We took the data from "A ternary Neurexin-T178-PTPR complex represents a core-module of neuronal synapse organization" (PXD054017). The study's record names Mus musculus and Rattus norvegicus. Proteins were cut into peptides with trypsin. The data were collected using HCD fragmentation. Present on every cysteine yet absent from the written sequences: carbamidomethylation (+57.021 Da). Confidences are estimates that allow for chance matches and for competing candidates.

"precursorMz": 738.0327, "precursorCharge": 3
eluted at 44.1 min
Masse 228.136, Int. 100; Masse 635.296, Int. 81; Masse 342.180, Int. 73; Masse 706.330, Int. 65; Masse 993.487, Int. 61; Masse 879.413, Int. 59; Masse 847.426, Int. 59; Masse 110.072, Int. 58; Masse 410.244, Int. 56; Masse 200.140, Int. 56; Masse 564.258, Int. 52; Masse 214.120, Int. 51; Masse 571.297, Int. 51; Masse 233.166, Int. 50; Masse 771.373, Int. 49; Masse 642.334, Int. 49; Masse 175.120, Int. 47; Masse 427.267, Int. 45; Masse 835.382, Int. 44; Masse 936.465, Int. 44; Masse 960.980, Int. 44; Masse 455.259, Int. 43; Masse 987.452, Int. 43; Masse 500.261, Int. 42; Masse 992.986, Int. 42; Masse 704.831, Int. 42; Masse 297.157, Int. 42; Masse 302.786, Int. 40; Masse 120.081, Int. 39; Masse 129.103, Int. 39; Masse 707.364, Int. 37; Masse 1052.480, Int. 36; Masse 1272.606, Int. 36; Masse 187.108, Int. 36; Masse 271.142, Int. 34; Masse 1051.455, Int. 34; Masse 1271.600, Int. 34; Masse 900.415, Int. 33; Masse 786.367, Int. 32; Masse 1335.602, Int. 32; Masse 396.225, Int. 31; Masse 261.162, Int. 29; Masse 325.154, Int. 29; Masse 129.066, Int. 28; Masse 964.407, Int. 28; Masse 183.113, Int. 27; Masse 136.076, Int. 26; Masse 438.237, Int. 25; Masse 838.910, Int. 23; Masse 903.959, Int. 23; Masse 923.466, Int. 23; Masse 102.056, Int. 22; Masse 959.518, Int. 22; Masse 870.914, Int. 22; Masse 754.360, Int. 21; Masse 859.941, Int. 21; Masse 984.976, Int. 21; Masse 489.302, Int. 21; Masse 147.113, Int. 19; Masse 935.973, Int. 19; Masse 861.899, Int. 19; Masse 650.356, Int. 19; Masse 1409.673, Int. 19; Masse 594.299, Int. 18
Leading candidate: AGVNISVVHGNLSEEAANQM(ox)R
Chance of being right: 99%
Elemental formula: C90H150N30O33S; Calculated monoisotopic mass: 2211.0702 Da; Mass error: +2.7 ppm; Explained intensity: 65%; Cleavages seen: 13 of 20; Protein: Oxygen-dependent coproporphyrinogen-III oxidase, mitochondrial (Cpox, Q3B7D0); Protein positions: 192-212; Taxon: Rattus norvegicus; Observed mass: 2211.076 Da
Peak identities:
imm(E) 102.056
imm(H) 110.072
b2 129.066
y1 175.120
a3 200.140
b3 228.136
int(GVN) 271.142
b4-NH3 325.154
b4 342.180
a5 427.267
b5-NH3 438.237
b5 455.259
y4-CH4SO 500.261
y4 564.258
y5-CH4SO 571.297
y5 635.296
y6-CH4SO 642.334
y6 706.330
y7-CH4SO 771.373
y14^2 786.367
y7 835.382
y16-CH4SO^2 847.426
y16-NH3^2 870.914
y16^2 879.413
y8-CH4SO 900.415
y17-CH4SO^2 903.959
y17^2 935.973
y18-CH4SO^2 960.980
y8 964.407
y9-CH4SO 987.452
y18^2 992.986
y18^2 M+1 993.487
y9 1051.455
y12-CH4SO 1271.600
y12-CH4SO M+1 1272.606
y12 1335.602